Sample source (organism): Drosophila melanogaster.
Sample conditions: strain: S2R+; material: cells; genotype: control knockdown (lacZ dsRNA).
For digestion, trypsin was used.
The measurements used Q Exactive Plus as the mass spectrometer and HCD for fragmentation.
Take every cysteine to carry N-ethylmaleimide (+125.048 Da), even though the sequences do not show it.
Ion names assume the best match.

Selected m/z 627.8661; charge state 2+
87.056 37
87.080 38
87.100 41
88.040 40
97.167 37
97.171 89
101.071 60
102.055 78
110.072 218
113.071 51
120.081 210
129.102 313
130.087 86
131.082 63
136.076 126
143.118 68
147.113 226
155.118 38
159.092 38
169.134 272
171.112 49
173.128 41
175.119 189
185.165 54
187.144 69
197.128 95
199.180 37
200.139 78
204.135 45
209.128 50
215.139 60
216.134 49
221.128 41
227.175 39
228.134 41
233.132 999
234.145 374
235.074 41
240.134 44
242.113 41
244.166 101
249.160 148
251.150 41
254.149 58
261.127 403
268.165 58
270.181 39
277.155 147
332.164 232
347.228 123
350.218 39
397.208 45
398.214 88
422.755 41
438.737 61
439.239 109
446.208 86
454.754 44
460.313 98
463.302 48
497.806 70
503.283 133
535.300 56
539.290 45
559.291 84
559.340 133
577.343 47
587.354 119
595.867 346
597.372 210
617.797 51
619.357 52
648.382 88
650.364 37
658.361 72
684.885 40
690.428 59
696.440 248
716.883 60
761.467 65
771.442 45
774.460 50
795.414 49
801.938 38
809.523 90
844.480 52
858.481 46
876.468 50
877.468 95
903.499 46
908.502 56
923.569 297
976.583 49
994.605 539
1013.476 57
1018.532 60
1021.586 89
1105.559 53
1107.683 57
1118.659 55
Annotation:
mz,ion
147.113,y1
234.145,y2
347.228,y3
460.313,y4
597.372,y5
696.440,y6
809.523,y7
923.569,y8
994.605,y9
497.806,y9++
1107.683,y10
261.127,b2
332.164,b3
446.208,b4
559.291,b5
658.361,b6
795.414,b7
398.214,b7++
908.502,b8
454.754,b8++
1021.586,b9
129.102,y1-H2O
130.087,y1-NH3
216.134,y2-H2O
197.128,b2-CH4SO
268.165,b3-CH4SO
233.132,a2
595.867,p-CH4SO++
619.357,p-NH3++
199.180,int LI-CO
200.139,int NI-CO
227.175,int LI
228.134,int NI
251.150,int HL
350.218,int IVH
463.302,int IVHL
87.056,imm(N)
110.072,imm(H)
Call: M[Oxidation]IANIVHLISK (0.99)
PTMs: oxidation on M1
Chemical formula: C56H99N15O15S
Theoretical neutral mass: 1253.7166 Da
Precursor error: +0.9 ppm
Intensity explained: 58%
Bonds covered: 10 of 10
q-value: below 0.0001
Neutral mass: 1253.718 Da
Residues the ladder does not order: none